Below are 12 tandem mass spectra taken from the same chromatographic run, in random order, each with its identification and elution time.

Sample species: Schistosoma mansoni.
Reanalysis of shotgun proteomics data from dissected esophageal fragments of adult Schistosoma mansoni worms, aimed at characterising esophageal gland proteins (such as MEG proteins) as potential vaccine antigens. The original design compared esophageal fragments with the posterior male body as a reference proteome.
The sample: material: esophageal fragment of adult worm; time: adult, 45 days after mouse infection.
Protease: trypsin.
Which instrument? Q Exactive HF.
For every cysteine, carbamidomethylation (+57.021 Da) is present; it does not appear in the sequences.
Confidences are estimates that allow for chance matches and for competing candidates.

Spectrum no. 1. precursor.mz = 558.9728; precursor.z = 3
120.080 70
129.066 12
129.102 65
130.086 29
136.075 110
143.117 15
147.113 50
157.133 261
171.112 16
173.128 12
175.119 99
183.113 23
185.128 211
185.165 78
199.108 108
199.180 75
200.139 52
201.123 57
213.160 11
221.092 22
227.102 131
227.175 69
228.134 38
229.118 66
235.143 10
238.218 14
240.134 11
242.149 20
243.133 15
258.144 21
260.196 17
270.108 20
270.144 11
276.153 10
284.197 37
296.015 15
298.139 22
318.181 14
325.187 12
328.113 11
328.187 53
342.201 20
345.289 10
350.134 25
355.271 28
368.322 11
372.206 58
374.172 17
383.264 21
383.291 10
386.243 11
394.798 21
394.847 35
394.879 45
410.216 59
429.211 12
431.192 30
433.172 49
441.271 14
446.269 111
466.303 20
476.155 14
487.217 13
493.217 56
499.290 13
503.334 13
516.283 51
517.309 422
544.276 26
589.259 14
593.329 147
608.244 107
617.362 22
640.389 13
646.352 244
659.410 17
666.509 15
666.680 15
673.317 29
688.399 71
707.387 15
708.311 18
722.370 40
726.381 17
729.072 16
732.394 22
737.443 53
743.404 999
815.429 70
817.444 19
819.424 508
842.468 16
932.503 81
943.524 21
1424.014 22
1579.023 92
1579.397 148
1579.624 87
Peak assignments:
* 175.119 = y1 +R
* 446.269 = y4 +GLT
* 517.309 = y5 +A
* 646.352 = y6 +E
* 743.404 = y7 +P
* 372.206 = y7^2+
* 842.468 = y8 +V
* 943.524 = y9 +T
* 227.175 = b2 +LL
* 284.197 = b3 +G
* 383.264 = b4 +V
* 732.394 = b7 +YGE
* 932.503 = b9 +TV
* 726.381 = y7-NH3
* 815.429 = b8-H2O
* 199.180 = a2
* 355.271 = a4
* 129.066 = AG internal
* 143.117 = LG-CO internal
* 171.112 = LG internal
* 173.128 = TV-CO internal
* 183.113 = TV-H2O internal
* 199.108 = PE-CO internal
* 201.123 = TV internal
* 221.092 = YG internal
* 227.102 = PE internal
* 242.149 = AGL internal
* 298.139 = PEA internal
* 350.134 = YGE internal
* 136.075 = immonium Y
Likeliest peptide: LLGVYGETVPEAGLTR, very strong
Likely interfering peptide: VIDLLSTDEATQQLK (3+), giving y1 147.113, b2 213.160, y2 260.196, b3 328.187, b4 441.271, y5 617.362, y6 688.399, y7 817.444
Recorded at 59.1 min

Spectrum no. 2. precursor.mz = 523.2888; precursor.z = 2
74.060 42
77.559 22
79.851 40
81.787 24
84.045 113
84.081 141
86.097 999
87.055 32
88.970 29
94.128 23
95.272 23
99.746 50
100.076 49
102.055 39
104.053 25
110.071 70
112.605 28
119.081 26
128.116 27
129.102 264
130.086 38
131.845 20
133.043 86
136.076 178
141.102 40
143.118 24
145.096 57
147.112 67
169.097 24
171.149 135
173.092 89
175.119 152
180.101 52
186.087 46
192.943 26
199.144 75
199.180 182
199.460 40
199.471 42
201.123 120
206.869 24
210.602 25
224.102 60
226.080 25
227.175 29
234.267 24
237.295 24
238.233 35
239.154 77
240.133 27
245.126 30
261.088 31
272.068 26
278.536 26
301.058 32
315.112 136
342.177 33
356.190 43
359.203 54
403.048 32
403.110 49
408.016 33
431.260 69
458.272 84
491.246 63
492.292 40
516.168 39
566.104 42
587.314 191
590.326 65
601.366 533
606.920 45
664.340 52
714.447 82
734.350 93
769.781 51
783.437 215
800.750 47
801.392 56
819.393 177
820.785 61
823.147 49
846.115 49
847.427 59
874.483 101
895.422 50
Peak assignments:
* 175.119 = y1 +R
* 359.203 = y3 +PS
* 458.272 = y4 +V
* 587.314 = y5 +E
* 734.350 = y6 +M[+15.9949]
* 847.427 = y7 +L
* 199.144 = b2 +VV
* 245.126 = y2-NH3
* 342.177 = y3-NH3
* 783.437 = y7-CH4SO
* 171.149 = a2
* 84.045 = immonium E-H2O
* 86.097 = immonium L/I
* 102.055 = immonium E
* 104.053 = immonium M
Likeliest peptide: VVLM[+15.9949]EVPSR, very strong
Likely interfering peptide: ATCIGIGQVK (2+), giving y1 147.112, b2 173.092, y4 431.260, y6 601.366, y7 714.447, b8 801.392, y8 874.483
Recorded at 35.4 min

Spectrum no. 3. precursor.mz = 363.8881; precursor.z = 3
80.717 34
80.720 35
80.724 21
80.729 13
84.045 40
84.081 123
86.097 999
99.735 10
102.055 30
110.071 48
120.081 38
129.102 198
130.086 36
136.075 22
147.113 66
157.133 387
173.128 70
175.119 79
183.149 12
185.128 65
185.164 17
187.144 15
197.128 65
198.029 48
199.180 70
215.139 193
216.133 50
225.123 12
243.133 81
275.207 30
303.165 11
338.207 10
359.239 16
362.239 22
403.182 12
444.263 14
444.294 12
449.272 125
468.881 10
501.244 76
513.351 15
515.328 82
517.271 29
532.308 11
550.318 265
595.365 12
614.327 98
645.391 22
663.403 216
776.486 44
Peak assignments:
* 147.113 = y1 +K
* 275.207 = y2 +K
* 362.239 = y3 +S
* 449.272 = y4 +S
* 550.318 = y5 +T
* 663.403 = y6 +L
* 776.486 = y7 +L
* 185.128 = b2 +AI
* 129.102 = y1-H2O
* 130.086 = y1-NH3
* 216.133 = y4-H2O^2+
* 532.308 = y5-H2O
* 645.391 = y6-H2O
* 444.263 = y8-H2O^2+
* 157.133 = a2
* 187.144 = LT-CO internal
* 197.128 = LT-H2O internal
* 215.139 = LT internal
* 225.123 = IE-H2O internal
* 243.133 = IE internal
* 303.165 = SSK internal
* 84.045 = immonium E-H2O
* 84.081 = immonium K-NH3
* 86.097 = immonium L/I
* 102.055 = immonium E
Likeliest peptide: AIELLTSSKK, very strong
Recorded at 31.9 min

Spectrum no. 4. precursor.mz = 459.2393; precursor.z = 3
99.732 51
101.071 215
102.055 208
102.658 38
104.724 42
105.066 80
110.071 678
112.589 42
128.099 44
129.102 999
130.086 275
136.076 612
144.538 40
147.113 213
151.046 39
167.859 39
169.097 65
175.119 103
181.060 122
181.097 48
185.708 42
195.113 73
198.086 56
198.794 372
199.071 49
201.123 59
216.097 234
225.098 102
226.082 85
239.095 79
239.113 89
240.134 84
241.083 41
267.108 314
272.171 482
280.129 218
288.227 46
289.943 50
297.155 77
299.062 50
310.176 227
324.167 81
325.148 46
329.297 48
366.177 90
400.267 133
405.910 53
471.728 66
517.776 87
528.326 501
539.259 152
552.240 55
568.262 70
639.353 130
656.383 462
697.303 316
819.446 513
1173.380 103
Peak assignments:
* 175.119 = y1 +R
* 272.171 = y2 +P
* 400.267 = y3 +K
* 528.326 = y4 +Q
* 656.383 = y5 +Q
* 819.446 = y6 +Y
* 517.776 = y8^2+ +SQ
* 639.353 = y5-NH3
* 225.098 = b2-H2O
* 226.082 = b2-NH3
* 324.167 = b3-H2O
* 325.148 = b3-NH3
* 539.259 = b5-H2O
* 101.071 = a1
* 136.076 = immonium Y
Likeliest peptide: QNVSQYQQKPR, very strong
Recorded at 18.7 min

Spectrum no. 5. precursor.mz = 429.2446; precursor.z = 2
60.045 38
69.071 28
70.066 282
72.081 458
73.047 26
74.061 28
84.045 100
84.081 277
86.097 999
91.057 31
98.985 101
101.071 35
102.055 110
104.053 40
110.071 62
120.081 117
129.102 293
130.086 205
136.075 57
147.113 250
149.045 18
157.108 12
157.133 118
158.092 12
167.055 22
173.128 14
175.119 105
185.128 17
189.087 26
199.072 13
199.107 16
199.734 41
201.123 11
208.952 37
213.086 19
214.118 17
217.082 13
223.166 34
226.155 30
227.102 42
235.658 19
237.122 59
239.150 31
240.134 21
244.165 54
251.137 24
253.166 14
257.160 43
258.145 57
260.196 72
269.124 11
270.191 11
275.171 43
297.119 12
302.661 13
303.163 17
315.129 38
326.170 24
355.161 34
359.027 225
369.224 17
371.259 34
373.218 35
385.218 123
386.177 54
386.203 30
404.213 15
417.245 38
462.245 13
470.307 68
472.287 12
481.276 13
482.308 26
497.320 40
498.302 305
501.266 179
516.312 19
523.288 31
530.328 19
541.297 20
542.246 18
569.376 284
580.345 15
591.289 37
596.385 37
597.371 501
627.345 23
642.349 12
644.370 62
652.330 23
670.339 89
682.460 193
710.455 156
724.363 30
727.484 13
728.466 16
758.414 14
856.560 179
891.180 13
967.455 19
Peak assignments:
* 175.119 = y1 +R
* 417.245 = y3 +LE
* 530.328 = y4 +L
* 644.370 = y5 +N
* 758.414 = y6 +N
* 214.118 = b2 +VN
* 157.108 = y1-H2O
* 158.092 = y1-NH3
* 627.345 = y5-NH3
* 72.081 = immonium V
* 84.045 = immonium E-H2O
* 86.097 = immonium L/I
* 102.055 = immonium E
Likeliest peptide: VNNLLER, very strong
Likely interfering peptide: KPDLSEIPEQK (3+), giving y1 147.113, b2 226.155, y2 275.171, y3 404.213, y4 501.266, b5 541.297, b6 670.339
Recorded at 32.1 min

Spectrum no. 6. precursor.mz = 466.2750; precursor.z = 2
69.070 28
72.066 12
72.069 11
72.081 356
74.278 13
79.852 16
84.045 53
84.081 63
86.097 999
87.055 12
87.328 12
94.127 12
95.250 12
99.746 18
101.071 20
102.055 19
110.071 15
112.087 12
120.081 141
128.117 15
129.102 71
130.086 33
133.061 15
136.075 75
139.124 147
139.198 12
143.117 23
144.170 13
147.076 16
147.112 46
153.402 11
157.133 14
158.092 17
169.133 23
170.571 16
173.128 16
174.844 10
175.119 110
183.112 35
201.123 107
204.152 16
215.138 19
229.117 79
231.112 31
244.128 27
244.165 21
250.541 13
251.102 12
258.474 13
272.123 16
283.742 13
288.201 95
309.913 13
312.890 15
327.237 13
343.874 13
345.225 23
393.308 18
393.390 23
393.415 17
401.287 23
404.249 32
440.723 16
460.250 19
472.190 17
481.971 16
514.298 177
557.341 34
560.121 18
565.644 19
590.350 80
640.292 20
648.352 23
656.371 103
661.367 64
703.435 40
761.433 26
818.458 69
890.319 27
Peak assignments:
* 147.112 = y1 +K
* 404.249 = y4 +SGI
* 590.350 = y6 +SV
* 703.435 = y7 +L
* 818.458 = y8 +D
* 229.117 = b2 +ID
* 129.102 = y1-H2O
* 130.086 = y1-NH3
* 201.123 = a2
* 244.128 = VSG internal
* 72.081 = immonium V
* 84.081 = immonium K-NH3
* 86.097 = immonium L/I
Likeliest peptide: IDLSVSGIK, very strong
Recorded at 48.3 min

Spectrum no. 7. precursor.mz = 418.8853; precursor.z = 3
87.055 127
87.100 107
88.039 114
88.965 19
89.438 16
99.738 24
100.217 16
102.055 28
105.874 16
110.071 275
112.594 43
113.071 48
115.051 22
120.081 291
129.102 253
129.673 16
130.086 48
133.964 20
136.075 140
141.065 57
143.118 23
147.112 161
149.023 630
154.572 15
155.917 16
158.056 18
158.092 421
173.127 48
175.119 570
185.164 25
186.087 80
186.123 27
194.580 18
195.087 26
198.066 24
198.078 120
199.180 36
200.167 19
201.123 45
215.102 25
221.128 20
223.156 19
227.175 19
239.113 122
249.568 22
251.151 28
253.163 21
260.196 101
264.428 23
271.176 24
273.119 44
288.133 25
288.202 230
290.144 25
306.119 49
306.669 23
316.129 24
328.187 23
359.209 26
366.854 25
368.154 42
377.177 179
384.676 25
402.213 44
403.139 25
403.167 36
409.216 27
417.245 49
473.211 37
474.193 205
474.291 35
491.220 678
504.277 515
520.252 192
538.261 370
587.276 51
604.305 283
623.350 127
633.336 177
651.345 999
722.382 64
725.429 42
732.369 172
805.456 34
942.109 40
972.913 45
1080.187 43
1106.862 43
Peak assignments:
* 175.119 = y1 +R
* 290.144 = y2 +D
* 377.177 = y3 +S
* 491.220 = y4 +N
* 604.305 = y5 +L
* 239.113 = b2 +HT
* 368.154 = b3 +E
* 538.261 = b5 +IG
* 651.345 = b6 +L
* 158.092 = y1-NH3
* 273.119 = y2-NH3
* 473.211 = y4-H2O
* 474.193 = y4-NH3
* 587.276 = y5-NH3
* 520.252 = b5-H2O
* 633.336 = b6-H2O
* 623.350 = a6
* 199.180 = LL-CO internal
* 227.175 = LL internal
* 87.055 = immonium N
* 88.039 = immonium D
* 102.055 = immonium E
* 110.071 = immonium H
Likeliest peptide: HTEIGLLNSDR, very strong
Recorded at 36.4 min

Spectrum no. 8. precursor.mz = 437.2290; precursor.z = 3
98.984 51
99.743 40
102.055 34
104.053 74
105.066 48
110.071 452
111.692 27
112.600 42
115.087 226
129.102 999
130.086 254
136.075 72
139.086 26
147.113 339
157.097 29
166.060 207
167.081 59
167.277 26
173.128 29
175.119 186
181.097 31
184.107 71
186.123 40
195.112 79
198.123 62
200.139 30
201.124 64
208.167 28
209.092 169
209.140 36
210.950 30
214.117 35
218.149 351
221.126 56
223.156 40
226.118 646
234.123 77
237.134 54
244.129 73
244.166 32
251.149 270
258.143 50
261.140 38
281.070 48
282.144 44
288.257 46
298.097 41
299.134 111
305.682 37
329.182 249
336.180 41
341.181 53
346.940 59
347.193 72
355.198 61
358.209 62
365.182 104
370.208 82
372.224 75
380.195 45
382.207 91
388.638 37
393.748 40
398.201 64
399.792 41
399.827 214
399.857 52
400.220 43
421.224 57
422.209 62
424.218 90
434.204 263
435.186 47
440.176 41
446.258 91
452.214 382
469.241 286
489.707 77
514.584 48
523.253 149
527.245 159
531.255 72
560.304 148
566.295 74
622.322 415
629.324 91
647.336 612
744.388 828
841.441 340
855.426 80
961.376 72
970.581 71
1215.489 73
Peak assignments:
* 147.113 = y1 +K
* 218.149 = y2 +A
* 347.193 = y3 +E
* 446.258 = y4 +V
* 560.304 = y5 +N
* 647.336 = y6 +S
* 744.388 = y7 +P
* 841.441 = y8 +P
* 421.224 = y8^2+
* 244.129 = b2 +DK
* 341.181 = b3 +P
* 469.241 = b4 +Q
* 566.295 = b5 +P
* 129.102 = y1-H2O
* 130.086 = y1-NH3
* 200.139 = y2-H2O
* 201.124 = y2-NH3
* 329.182 = y3-H2O
* 629.324 = y6-H2O
* 226.118 = b2-H2O
* 452.214 = b4-NH3
* 186.123 = NV-CO internal
* 195.112 = PP internal
* 214.117 = NV internal
* 282.144 = PPS internal
* 299.134 = PSN internal
* 398.201 = PSNV internal
* 527.245 = PSNVE internal
* 102.055 = immonium E
Likeliest peptide: DKPQPPSNVEAK, very strong
Recorded at 21.5 min

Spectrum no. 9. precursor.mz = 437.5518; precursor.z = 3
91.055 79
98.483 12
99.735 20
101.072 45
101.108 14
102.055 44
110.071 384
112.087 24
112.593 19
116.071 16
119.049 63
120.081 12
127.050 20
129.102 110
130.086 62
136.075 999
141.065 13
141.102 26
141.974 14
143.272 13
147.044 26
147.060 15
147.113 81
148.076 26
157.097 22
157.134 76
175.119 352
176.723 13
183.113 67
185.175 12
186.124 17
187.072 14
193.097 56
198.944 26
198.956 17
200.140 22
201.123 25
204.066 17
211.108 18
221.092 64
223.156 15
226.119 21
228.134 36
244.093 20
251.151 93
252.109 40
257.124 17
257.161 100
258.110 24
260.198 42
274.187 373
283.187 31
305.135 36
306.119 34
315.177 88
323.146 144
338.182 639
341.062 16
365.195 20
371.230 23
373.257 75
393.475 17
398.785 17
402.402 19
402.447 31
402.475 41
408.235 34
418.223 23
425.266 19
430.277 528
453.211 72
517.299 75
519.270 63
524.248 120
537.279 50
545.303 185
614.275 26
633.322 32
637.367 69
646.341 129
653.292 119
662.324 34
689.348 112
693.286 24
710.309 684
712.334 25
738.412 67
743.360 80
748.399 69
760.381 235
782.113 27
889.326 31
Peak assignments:
* 175.119 = y1 +R
* 274.187 = y2 +V
* 373.257 = y3 +V
* 430.277 = y4 +G
* 545.303 = y5 +D
* 323.146 = b3 +ANH
* 537.279 = b5 +LT
* 257.161 = y2-NH3
* 305.135 = b3-H2O
* 306.119 = b3-NH3
* 418.223 = b4-H2O
* 519.270 = b5-H2O
* 365.195 = NHL internal
* 110.071 = immonium H
* 112.087 = immonium R-NH3
Likeliest peptide: ANHLTNDDGVVR, very strong
Likely interfering peptide: LNEEQLK (2+), giving y1 147.113, b2 228.134, y2 260.198, y4 517.299, b5 614.275, y5 646.341, y6 760.381
Recorded at 24.5 min

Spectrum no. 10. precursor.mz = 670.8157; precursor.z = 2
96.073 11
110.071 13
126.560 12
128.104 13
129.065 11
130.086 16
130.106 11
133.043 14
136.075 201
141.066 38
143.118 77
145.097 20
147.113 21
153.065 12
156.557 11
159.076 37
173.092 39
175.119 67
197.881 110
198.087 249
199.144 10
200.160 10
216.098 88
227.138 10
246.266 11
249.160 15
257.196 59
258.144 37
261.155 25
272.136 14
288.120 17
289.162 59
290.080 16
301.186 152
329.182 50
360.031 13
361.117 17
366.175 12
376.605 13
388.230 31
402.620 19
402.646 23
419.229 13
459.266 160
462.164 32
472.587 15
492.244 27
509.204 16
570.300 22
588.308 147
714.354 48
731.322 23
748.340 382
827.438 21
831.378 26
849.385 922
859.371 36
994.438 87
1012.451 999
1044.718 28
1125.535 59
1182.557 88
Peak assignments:
* 175.119 = y1 +R
* 289.162 = y2 +N
* 388.230 = y3 +V
* 459.266 = y4 +A
* 588.308 = y5 +E
* 748.340 = y6 +C
* 849.385 = y7 +T
* 1012.451 = y8 +Y
* 1125.535 = y9 +L
* 1182.557 = y10 +G
* 159.076 = b2 +AS
* 216.098 = b3 +G
* 329.182 = b4 +L
* 492.244 = b5 +Y
* 272.136 = y2-NH3
* 570.300 = y5-H2O
* 831.378 = y7-H2O
* 994.438 = y8-H2O
* 141.066 = b2-H2O
* 198.087 = b3-H2O
* 301.186 = a4
* 258.144 = SGL internal
* 290.080 = CE internal
* 361.117 = CEA internal
* 462.164 = TCEA internal
* 133.043 = immonium C(cam)
* 136.075 = immonium Y
Likeliest peptide: ASGLYTCEAVNR, very strong
Recorded at 34.0 min

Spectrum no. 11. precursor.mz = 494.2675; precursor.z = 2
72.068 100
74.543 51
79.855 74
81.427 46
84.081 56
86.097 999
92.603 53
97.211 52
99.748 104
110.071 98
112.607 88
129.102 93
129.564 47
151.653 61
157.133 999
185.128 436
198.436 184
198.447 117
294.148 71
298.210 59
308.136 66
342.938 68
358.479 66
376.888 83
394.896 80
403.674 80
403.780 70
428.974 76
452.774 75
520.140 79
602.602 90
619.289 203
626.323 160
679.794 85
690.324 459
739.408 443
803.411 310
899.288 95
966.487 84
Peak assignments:
* 294.148 = y2 +M[+15.9949]K
* 619.289 = y5 +TSH
* 690.324 = y6 +A
* 803.411 = y7 +L
* 185.128 = b2 +AI
* 298.210 = b3 +L
* 129.102 = y1-H2O
* 626.323 = y6-CH4SO
* 739.408 = y7-CH4SO
* 157.133 = a2
* 84.081 = immonium K-NH3
* 86.097 = immonium L/I
* 110.071 = immonium H
Likeliest peptide: AILATSHM[+15.9949]K, very strong
Recorded at 20.2 min

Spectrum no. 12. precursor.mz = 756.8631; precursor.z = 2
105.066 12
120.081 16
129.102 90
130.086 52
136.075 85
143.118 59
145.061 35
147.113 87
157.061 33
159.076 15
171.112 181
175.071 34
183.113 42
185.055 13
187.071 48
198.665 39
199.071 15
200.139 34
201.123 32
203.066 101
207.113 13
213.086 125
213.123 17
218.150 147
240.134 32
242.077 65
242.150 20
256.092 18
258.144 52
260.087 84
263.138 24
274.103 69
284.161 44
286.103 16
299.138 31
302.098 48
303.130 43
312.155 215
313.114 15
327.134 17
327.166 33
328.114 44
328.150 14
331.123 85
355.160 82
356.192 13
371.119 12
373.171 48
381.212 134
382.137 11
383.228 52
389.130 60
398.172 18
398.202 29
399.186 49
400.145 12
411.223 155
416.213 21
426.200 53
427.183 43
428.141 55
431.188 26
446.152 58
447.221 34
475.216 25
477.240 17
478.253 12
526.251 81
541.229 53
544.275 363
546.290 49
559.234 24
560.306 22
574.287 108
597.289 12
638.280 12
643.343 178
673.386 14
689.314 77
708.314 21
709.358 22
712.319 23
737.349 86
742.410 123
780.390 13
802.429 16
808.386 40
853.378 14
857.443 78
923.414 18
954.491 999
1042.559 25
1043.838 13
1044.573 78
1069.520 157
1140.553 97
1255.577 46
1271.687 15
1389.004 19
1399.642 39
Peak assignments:
* 147.113 = y1 +K
* 218.150 = y2 +A
* 381.212 = y3 +Y
* 544.275 = y4 +Y
* 643.343 = y5 +V
* 742.410 = y6 +V
* 857.443 = y7 +D
* 954.491 = y8 +P
* 1069.520 = y9 +D
* 1140.553 = y10 +A
* 1255.577 = y11 +D
* 1399.642 = y13 +GS
* 171.112 = b2 +LG
* 258.144 = b3 +S
* 373.171 = b4 +D
* 559.234 = b6 +AD
* 129.102 = y1-H2O
* 130.086 = y1-NH3
* 200.139 = y2-H2O
* 201.123 = y2-NH3
* 240.134 = b3-H2O
* 355.160 = b4-H2O
* 426.200 = b5-H2O
* 541.229 = b6-H2O
* 638.280 = b7-H2O
* 143.118 = a2
* 145.061 = GS internal
* 159.076 = DA-CO internal
* 185.055 = SD-H2O internal
* 187.071 = DA internal
* 203.066 = SD internal
* 213.086 = DP internal
* 242.077 = GSD-H2O internal
* 256.092 = SDA-H2O internal
* 260.087 = GSD internal
* 263.138 = VY internal
* 274.103 = SDA internal
* 299.138 = YY-CO internal
* 302.098 = DAD internal
* 312.155 = PDV internal
* 327.134 = YY internal
* 328.114 = DPD internal
* 331.123 = GSDA internal
* 389.130 = SDAD internal
* 398.172 = YYA internal
* 411.223 = PDVV internal
* 427.183 = DPDV internal
* 574.287 = PDVVY internal
* 737.349 = PDVVYY internal
* 136.075 = immonium Y
Likeliest peptide: LGSDADPDVVYYAK, very strong
Likely interfering peptide: SSEEKFPETDCSAELINDAK (3+), giving b2 175.071, y4 447.221, y5 560.306, y6 673.386, b6 708.314, y7 802.429
Recorded at 46.6 min